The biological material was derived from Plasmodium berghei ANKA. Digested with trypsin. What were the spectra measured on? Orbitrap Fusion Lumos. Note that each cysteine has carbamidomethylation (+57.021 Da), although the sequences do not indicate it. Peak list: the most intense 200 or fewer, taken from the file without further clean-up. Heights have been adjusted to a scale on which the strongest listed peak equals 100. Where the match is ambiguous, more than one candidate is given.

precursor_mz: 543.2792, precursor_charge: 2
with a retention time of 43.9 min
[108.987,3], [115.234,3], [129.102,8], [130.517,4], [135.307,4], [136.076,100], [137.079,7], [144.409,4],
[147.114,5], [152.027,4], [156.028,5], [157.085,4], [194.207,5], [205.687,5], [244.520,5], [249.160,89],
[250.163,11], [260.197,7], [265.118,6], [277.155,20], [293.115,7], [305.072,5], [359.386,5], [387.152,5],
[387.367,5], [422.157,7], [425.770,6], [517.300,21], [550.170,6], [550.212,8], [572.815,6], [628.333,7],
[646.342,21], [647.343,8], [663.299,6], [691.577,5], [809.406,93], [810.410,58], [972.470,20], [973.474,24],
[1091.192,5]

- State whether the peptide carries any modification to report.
  No.

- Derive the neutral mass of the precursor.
  From (m/z − 1.00728) × 2 we get 1084.544 Da.

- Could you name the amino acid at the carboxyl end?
  Lysine, K.

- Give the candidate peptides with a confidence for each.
  LYYEEQLK [0.99]

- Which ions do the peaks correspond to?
  - imm. Y, 136.076
- y6, 809.406
- a2, 249.160
- y6 iso1, 810.410
- y5, 646.342
- y4, 517.300
- b2, 277.155
- y7, 972.470
- a2 iso1, 250.163
- YEEQ internal, 550.212
- y1-H2O, 129.102
- y5 iso1, 647.343
- imm. Y iso1, 137.079
- YE internal, 293.115
- y5-H2O, 628.333
- YEE internal, 422.157
- y2, 260.197
- YE-CO internal, 265.118
- EEQ internal, 387.152
- y1, 147.114

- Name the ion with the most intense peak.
  m/z 136.076: imm. Y, the immonium ion of tyrosine.

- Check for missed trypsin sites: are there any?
  No.

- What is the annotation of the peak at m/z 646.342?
  Peak m/z 646.342 -> y5: the last 5 residues (EEQLK), charge 1+.

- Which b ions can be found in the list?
  b2.